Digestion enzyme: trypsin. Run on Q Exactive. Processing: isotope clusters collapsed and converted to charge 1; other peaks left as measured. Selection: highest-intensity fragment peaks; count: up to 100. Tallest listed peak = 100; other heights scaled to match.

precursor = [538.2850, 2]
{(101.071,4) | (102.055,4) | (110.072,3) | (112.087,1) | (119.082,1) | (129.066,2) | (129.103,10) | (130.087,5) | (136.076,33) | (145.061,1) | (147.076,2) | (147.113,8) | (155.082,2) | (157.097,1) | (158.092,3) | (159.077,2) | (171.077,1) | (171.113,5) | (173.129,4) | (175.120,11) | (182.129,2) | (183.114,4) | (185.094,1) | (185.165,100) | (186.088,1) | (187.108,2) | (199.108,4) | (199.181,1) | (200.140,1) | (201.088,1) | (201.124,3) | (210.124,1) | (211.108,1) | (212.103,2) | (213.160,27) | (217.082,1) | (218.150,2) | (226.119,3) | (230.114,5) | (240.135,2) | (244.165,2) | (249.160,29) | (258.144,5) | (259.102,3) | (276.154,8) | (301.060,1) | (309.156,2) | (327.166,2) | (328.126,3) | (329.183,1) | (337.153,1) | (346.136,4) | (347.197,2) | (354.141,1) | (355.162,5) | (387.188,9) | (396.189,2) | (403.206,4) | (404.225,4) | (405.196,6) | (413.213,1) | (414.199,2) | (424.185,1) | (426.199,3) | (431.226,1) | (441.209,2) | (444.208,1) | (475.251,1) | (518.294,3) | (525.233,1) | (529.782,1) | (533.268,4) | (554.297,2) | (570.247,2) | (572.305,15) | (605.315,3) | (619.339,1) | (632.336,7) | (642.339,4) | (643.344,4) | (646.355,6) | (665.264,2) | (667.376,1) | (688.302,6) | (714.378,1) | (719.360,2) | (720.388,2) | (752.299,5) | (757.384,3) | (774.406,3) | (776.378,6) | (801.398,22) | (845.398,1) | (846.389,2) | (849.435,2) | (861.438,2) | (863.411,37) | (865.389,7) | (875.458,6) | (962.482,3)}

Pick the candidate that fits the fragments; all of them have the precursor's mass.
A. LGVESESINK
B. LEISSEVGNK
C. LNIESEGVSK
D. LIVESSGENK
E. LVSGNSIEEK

E = LVSGNSIEEK. How many b and y ions does each candidate match? 3 for A, 2 for B, 2 for C, 2 for D and 9 for E.

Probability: 99%
Fragment assignments: 185.17 = a2 | 863.41 = y8 | 213.16 = b2 | 129.10 = y1-H2O | 387.19 = y3-H2O | 276.15 = y2 | 147.11 = y1 | 405.20 = y3 | 776.38 = y7 | 258.14 = y2-H2O | 130.09 = y1-NH3 | 173.13 = internal SI-CO | 102.06 = E immonium | 183.11 = internal SI-H2O | 346.14 = internal SGNS | 201.12 = internal SI | 962.48 = y9 | 605.32 = y5 | 259.10 = internal SGN | 846.39 = y8-NH3 | 719.36 = y6 | 187.11 = internal VS | 845.40 = y8-H2O | 444.21 = internal NSIE | 145.06 = internal SG